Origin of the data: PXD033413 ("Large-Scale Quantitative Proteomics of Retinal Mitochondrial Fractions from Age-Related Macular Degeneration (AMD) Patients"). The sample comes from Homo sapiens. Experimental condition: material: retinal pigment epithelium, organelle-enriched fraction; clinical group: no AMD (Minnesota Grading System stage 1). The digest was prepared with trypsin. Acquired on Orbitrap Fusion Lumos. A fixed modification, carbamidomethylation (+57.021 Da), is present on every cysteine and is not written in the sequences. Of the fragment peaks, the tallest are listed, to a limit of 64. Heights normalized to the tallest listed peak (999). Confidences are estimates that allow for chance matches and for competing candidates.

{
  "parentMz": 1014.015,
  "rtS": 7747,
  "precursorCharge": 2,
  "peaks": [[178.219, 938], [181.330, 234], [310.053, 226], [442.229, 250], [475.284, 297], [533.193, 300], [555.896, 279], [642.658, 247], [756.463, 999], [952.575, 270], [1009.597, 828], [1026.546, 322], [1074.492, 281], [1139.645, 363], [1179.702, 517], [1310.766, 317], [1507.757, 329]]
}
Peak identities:
475.284	y5
756.463	y8
952.575	y10
1009.597	y11
1179.702	y13
Best candidate: SGCDPSIMGIGPVPAISGALK, 90%
Elemental formula: C87H147N23O28S2 | Calculated monoisotopic mass: 2026.0227 Da | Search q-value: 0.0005 | Observed mass: 2026.015 Da | Termini: one end was not made by the enzyme